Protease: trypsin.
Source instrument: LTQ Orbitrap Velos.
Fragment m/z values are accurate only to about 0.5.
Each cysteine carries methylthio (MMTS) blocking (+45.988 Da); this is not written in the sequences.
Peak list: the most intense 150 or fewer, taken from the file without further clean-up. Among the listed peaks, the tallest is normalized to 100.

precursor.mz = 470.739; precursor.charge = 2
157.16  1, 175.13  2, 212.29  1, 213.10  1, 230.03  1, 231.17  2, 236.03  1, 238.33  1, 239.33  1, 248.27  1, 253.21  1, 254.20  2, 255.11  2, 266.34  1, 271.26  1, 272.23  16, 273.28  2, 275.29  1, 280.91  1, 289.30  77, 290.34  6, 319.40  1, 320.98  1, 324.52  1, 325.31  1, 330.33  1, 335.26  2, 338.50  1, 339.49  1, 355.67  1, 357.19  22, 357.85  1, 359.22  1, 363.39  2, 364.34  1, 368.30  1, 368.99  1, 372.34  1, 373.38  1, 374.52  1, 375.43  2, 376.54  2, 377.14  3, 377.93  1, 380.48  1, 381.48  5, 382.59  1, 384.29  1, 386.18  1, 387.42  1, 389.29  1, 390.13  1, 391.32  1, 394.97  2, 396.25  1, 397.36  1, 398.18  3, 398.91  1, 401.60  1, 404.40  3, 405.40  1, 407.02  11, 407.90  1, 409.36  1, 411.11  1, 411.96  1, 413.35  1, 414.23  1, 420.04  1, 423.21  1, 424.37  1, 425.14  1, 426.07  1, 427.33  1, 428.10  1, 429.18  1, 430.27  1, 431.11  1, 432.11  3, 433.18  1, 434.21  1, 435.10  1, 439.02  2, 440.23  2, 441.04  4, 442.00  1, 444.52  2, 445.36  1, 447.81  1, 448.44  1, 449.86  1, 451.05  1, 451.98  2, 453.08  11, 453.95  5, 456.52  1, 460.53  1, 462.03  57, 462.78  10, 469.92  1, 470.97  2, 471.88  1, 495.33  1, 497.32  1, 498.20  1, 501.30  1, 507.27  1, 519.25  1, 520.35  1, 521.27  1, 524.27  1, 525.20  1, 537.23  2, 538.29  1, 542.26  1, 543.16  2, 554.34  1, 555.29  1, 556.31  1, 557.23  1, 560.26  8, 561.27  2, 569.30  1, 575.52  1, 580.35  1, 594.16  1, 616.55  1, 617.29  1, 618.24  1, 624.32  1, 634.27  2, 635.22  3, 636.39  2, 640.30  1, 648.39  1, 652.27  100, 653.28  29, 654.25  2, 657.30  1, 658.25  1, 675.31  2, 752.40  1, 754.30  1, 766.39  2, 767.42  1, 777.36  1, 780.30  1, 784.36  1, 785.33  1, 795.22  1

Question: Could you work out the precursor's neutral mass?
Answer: 939.463 Da, where the mass equals 2 times (m/z − 1.00728).

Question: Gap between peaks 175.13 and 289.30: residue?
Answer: Observed difference: 114.17. Matching residue: asparagine (N). Residue mass: 114.04.

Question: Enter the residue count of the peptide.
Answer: 7 residues in total.

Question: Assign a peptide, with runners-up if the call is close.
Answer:
1. KHDRDNR, probability 99%

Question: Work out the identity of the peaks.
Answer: 175.13 (y1), 272.23 (y2-NH3), 289.30 (y2), 404.40 (y3), 405.40 (y3 isotope), 407.02 (y6 2+), 462.03 (precursor-H2O 2+), 560.26 (y4), 561.27 (y4 isotope), 634.27 (b5-H2O), 635.22 (b5-NH3), 636.39 (b5-NH3 isotope), 652.27 (b5), 653.28 (b5 isotope), 675.31 (y5)